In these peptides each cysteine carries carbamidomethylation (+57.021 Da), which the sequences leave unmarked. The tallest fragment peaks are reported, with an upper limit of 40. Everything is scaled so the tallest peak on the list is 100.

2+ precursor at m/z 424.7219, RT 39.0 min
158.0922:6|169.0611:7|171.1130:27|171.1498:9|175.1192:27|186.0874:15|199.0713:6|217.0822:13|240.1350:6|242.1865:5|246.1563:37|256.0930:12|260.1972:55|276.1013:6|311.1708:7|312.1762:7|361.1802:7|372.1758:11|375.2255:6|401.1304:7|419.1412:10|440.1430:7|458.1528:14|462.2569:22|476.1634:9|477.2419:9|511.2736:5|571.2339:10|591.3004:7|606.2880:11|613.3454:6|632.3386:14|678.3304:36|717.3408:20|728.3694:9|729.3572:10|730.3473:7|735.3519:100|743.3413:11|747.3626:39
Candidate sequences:
1. LGSESDLK, 99%
Modifications: none
Cleavages seen: 6 of 7
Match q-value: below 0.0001
Taxon: Ruegeria pomeroyi
Observed mass: 847.429 Da
Stretches of unproven order: L7-K8
Labelled peaks: [(171.11, "b2+"), (199.07, "internal SE-H2O"), (217.08, "internal SE"), (240.14, "b3-H2O+"), (242.19, "y2-H2O+"), (260.20, "y2+"), (375.23, "y3+"), (419.14, "internal SESD"), (462.26, "y4+"), (571.23, "b6-H2O+"), (591.30, "y5+"), (678.33, "y6+"), (717.34, "y7-H2O+"), (735.35, "y7+")]

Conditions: Organisms in this study: Alteromonas macleodii and Ruegeria pomeroyi DSS-3. Sample conditions: strain: DSS-3; material: cells; medium: acetate. Digested with trypsin. MS used: Orbitrap Fusion.